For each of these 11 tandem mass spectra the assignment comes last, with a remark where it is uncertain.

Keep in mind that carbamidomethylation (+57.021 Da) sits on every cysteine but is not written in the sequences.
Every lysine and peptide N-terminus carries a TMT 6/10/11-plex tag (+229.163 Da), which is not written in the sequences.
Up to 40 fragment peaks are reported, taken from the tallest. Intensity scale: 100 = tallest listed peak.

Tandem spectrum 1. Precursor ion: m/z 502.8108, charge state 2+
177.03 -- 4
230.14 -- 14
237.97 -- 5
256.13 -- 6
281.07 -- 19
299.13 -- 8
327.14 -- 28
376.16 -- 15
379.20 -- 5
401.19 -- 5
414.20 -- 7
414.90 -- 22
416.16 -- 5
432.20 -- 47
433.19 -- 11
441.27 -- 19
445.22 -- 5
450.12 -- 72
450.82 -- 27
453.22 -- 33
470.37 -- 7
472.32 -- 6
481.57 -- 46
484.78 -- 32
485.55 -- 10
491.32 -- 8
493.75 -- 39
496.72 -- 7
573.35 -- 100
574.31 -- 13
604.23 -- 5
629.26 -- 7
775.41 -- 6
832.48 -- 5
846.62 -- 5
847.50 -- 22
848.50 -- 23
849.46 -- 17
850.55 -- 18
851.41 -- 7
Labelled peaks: nothing assigned
Best candidate: not identified
Precursor neutral mass: 1003.607 Da

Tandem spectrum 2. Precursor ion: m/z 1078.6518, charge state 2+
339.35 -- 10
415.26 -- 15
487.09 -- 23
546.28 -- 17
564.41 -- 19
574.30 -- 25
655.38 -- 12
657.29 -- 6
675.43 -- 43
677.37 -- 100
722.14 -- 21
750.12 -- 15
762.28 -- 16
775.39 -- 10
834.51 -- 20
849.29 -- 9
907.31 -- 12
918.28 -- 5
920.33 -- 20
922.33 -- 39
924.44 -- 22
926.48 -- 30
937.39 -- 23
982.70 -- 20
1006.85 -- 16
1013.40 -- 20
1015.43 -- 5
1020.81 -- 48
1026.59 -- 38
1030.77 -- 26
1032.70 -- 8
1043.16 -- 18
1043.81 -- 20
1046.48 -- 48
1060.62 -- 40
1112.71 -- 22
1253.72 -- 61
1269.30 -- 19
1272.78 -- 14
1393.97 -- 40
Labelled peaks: nothing assigned
Best candidate: unassigned
Precursor neutral mass: 2155.289 Da

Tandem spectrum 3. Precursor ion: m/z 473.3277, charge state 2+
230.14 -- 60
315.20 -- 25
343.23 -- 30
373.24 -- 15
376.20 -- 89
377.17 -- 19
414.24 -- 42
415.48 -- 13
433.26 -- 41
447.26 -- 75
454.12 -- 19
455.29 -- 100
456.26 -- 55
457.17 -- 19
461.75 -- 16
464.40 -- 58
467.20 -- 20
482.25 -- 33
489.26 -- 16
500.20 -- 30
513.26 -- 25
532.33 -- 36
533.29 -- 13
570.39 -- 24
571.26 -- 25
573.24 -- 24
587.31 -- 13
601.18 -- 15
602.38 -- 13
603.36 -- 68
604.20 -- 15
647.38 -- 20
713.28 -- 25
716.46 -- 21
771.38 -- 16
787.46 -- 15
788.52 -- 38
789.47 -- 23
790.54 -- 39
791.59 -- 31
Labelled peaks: nothing assigned
Best candidate: unassigned
Precursor neutral mass: 944.641 Da

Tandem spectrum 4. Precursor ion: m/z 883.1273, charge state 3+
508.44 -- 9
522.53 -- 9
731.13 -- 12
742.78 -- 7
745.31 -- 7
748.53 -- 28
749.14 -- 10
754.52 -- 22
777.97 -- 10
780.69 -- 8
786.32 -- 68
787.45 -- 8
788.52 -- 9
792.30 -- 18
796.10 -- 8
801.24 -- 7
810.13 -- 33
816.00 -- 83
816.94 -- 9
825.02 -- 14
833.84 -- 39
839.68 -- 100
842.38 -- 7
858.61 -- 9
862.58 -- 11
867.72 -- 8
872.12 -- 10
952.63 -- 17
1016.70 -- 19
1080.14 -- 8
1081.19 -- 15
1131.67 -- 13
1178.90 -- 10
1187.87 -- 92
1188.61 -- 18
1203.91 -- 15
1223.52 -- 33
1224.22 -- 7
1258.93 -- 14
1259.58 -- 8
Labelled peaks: nothing assigned
Best candidate: none found
Precursor neutral mass: 2646.360 Da

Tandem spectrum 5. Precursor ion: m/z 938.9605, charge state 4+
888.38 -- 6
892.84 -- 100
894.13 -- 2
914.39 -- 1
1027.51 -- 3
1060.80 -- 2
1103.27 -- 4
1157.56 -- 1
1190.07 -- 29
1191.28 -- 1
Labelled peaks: nothing assigned
Best candidate: not identified
Precursor neutral mass: 3751.813 Da

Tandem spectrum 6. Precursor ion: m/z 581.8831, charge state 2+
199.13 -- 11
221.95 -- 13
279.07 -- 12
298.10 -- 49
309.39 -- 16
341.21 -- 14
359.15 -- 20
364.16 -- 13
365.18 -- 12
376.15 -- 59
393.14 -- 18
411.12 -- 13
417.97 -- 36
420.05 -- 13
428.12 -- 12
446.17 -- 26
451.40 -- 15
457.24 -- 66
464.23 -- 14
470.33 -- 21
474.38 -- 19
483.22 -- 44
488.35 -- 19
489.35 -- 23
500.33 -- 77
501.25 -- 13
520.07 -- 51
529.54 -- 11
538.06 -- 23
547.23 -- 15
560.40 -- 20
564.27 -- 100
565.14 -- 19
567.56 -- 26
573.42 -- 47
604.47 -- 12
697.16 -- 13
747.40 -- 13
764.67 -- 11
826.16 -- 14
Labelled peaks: nothing assigned
Best candidate: none found
Precursor neutral mass: 1161.752 Da

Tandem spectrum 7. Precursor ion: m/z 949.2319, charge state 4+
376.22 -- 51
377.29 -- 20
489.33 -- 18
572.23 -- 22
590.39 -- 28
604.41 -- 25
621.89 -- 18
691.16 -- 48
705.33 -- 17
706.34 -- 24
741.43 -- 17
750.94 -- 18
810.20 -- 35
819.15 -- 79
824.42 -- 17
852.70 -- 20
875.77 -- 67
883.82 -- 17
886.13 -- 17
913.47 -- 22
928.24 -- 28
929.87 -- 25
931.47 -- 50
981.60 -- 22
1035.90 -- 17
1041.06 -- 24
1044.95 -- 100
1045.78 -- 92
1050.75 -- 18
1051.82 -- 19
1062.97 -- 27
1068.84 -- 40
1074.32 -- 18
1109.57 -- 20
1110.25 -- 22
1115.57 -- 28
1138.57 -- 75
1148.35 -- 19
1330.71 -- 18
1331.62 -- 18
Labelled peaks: nothing assigned
Best candidate: no reliable match
Precursor neutral mass: 3792.898 Da

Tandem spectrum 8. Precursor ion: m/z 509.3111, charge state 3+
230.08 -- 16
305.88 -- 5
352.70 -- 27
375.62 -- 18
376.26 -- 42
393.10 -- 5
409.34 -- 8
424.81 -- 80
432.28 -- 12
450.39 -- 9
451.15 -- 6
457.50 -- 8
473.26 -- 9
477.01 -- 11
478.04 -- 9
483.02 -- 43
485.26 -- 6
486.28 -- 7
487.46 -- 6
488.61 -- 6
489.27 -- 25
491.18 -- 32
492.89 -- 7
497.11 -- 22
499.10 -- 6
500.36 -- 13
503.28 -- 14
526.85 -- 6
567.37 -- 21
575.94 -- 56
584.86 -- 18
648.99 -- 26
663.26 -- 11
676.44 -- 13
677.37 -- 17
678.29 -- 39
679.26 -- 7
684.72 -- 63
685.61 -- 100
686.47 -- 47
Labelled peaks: 376.26 is y1 +K, 491.18 is y2 +D, 424.81 is y3^2+ +K, 393.10 is b1 +Y, 450.39 is b2 +G, 678.29 is b4 +ID, 575.94 is b6^2+ +KD, 432.28 is b2-18, 473.26 is y2-18 or y4-18^2+, 503.28 is parent-18^3+, 679.26 is b4 isotope
Best candidate: YGIDKDK
Confidence: leaning, 80%
Precursor neutral mass: 1524.911 Da

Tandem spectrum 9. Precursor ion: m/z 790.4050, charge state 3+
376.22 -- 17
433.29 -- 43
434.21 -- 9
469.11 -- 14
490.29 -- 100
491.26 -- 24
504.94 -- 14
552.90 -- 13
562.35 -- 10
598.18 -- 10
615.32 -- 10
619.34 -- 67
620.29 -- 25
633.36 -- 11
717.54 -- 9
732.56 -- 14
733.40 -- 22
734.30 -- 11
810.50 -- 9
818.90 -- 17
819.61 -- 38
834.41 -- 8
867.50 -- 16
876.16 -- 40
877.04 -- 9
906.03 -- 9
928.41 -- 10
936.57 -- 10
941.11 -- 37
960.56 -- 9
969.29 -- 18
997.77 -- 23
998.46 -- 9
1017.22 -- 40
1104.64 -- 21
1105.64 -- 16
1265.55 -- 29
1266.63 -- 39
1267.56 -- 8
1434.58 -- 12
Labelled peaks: nothing assigned
Best candidate: not identified
Precursor neutral mass: 2368.193 Da

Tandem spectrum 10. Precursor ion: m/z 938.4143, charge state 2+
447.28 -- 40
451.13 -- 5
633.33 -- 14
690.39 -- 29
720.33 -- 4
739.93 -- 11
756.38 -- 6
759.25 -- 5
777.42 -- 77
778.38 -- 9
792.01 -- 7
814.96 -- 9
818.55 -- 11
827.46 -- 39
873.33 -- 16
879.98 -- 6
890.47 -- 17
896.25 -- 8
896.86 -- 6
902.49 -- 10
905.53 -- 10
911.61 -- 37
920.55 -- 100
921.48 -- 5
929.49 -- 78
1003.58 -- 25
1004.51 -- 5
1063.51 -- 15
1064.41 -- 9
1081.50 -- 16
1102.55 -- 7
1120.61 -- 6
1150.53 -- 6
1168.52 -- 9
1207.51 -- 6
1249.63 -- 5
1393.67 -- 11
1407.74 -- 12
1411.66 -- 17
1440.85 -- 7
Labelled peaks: nothing assigned
Best candidate: none found
Precursor neutral mass: 1874.814 Da

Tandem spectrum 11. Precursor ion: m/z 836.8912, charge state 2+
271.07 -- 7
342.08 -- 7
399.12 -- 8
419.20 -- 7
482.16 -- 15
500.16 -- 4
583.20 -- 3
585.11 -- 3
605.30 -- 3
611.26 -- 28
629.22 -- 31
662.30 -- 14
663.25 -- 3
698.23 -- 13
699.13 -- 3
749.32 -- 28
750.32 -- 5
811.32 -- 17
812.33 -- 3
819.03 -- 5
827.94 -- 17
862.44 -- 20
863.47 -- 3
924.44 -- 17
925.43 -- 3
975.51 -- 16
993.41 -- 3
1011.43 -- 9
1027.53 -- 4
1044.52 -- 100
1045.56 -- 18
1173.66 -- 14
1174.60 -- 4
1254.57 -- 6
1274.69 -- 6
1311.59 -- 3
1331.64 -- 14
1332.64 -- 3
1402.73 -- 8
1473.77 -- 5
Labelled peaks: nothing assigned
Best candidate: not identified
Precursor neutral mass: 1671.768 Da

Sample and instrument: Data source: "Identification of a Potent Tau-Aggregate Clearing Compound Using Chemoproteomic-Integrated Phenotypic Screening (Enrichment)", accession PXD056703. Species sampled: Homo sapiens. Chemoproteomic target identification for a tau-aggregate clearing compound: SH-SY5Y cells were treated with photoaffinity/alkyne probe compounds with or without excess competitor compound, and probe-labelled proteins were enriched and quantified by TMT multiplexing. The study aims to find the protein targets (e.g. ER thioredoxin-domain proteins) that mediate tau aggregate clearance. Enzymatic digestion was performed using trypsin. How were the spectra acquired? On Orbitrap Fusion Lumos, using CID. Fragment tolerance: 0.5 m/z.